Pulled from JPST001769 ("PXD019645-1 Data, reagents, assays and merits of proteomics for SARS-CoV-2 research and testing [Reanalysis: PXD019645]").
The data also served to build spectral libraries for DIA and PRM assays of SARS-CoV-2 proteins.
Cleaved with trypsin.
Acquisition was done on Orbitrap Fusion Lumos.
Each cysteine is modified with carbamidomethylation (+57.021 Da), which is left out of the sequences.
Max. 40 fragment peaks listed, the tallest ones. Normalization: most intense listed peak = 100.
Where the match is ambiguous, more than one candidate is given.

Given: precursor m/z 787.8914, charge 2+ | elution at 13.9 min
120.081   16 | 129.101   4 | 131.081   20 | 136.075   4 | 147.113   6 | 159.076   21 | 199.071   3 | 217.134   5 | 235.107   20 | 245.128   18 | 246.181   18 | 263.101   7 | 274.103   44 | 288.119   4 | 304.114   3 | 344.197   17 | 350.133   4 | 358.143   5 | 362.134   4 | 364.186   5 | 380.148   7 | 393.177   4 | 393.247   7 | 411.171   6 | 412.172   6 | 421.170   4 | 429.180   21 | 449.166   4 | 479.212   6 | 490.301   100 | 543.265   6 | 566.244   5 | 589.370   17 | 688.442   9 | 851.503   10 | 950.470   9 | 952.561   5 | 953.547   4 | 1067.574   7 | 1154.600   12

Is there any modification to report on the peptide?
Modifications to report: none.

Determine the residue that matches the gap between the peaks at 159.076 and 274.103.
Observed 115.027, residue mass 115.027, matched to aspartate (D).

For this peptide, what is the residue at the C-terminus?
That is lysine (K).

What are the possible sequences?
SADFSDTYVVPFVK
Posterior probability: 0.99

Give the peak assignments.
y1 (147.113); y2 (246.181); y3 (393.247); y4 (490.301); y5 (589.370); y6 (688.442); y7 (851.503); y9 (1067.574); y10 (1154.600); b2 (159.076); b3 (274.103); b4 (421.170); y1-18 (129.101); a2 (131.081); a4 (393.177); internal PF-28 (217.134); internal FS (235.107); internal PF (245.128); internal DF (263.101); internal SDT (304.114); internal VPF (344.197); internal DFS (350.133); internal TYV (364.186); internal DTYV (479.212); imm F (120.081); imm Y (136.075)

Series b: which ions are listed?
b2, b3 and b4.